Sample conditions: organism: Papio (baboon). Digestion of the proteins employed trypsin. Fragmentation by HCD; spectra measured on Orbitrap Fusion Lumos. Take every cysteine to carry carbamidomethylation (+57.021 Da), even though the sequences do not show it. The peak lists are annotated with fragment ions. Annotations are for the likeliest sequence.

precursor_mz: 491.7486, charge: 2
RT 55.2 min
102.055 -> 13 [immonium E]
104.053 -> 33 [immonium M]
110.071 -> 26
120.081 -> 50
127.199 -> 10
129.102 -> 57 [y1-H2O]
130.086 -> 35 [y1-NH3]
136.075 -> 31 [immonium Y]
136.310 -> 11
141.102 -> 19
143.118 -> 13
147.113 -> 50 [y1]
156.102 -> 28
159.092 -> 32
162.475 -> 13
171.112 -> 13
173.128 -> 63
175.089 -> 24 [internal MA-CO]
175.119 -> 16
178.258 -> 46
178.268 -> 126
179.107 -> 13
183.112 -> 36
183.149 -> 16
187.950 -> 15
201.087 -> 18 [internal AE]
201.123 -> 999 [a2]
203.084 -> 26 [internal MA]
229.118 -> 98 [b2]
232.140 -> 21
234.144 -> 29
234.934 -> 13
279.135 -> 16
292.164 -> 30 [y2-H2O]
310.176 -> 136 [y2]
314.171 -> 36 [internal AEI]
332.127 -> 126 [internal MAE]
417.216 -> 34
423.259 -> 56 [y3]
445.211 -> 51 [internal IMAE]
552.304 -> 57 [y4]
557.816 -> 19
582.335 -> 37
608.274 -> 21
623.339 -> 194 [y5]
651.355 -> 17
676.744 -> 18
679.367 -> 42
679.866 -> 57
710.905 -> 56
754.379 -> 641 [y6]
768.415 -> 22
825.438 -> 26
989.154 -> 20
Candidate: DIMAEIYK (99%)
Theoretical neutral mass: 981.4841 Da | Mass error: -1.5 ppm | Intensity explained: 73% | Protein match: Cathepsin B (CTSB, A0A096NCA1) | Precursor neutral mass: 981.483 Da